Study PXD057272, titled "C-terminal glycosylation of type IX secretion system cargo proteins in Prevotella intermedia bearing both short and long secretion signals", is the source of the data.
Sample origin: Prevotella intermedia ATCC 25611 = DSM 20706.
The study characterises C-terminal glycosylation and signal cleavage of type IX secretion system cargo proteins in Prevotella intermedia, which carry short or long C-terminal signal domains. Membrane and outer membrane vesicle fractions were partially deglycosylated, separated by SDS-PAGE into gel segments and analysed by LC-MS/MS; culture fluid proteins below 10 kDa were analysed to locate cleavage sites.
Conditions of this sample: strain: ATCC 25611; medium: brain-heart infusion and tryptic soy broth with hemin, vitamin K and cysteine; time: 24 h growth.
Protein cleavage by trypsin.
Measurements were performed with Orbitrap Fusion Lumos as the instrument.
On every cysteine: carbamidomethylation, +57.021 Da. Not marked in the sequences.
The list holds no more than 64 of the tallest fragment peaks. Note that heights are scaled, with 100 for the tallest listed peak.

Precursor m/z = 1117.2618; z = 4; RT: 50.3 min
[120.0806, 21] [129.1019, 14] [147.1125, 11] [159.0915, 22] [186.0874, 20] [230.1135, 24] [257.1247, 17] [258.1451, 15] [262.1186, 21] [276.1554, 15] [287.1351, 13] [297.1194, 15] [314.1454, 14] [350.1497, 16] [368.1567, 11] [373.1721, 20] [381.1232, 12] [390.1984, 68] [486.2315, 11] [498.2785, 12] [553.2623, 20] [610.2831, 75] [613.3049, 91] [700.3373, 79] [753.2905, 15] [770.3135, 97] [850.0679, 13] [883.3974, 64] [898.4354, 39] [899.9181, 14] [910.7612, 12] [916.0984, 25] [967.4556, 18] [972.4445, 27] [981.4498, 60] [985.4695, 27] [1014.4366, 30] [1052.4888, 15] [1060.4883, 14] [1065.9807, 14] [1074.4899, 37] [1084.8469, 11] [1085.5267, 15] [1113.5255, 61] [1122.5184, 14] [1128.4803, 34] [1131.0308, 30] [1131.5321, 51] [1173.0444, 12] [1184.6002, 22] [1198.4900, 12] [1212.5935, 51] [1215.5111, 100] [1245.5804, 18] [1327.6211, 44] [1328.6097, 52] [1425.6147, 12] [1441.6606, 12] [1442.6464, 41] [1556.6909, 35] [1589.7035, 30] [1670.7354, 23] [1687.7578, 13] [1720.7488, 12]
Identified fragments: 120.0806 [b2-NH3^2]; 129.1019 [y1-H2O]; 147.1125 [y1]; 159.0915 [immonium W]; 186.0874 [internal AN]; 230.1135 [internal TQ]; 257.1247 [internal GQA]; 258.1451 [y2-H2O]; 262.1186 [internal FN]; 276.1554 [y2]; 287.1351 [internal TQG]; 314.1454 [internal QGQ]; 350.1497 [internal YW]; 373.1721 [y3-NH3]; 381.1232 [internal CGY]; 390.1984 [y3]; 498.2785 [b5]; 553.2623 [y4]; 610.2831 [y5]; 613.3049 [b6]; 700.3373 [b7]; 753.2905 [y6-NH3]; 770.3135 [y6]; 883.3974 [y7]; 898.4354 [b9]; 899.9181 [b17^2]; 916.0984 [b25^3]; 967.4556 [b10-H2O]; 972.4445 [b18-H2O^2]; 981.4498 [b18^2]; 985.4695 [b10]; 1014.4366 [y8]; 1065.9807 [b19-NH3^2]; 1074.4899 [b19^2]; 1085.5267 [a11]; 1113.5255 [b11]; 1122.5184 [b20-NH3^2]; 1128.4803 [y9]; 1131.0308 [b20^2]; 1131.5321 [b20^2 M+1]; 1173.0444 [b21-NH3^2]; 1184.6002 [a12]; 1198.4900 [y10-NH3]; 1212.5935 [b12]; 1215.5111 [y10]; 1245.5804 [b22^2]; 1327.6211 [b13]; 1425.6147 [y12-NH3]; 1441.6606 [b14]; 1442.6464 [y12]; 1556.6909 [b15]; 1589.7035 [y13]; 1670.7354 [b16]; 1720.7488 [y14]
Possible sequences:
- RVGANDSPTSQVDNDNKYWITQGQAMFNLSNMLCGYNEK, 99%
PTMs: only the fixed ones
Elemental formula: C189H289N55O65S3
Theoretical neutral mass: 4465.0162 Da
Precursor mass error: +0.4 ppm
Share of listed intensity explained: 91%
Backbone bonds with an ion: 29 of 38
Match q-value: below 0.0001
From protein: Cell envelope biogenesis protein OmpA (CLI71_03595, A0A2A6EGI4)
Species: Prevotella intermedia
Order not fixed by the main ion series: R1-N5, P8-T9, T21-Q22, G23-A25, N28-L29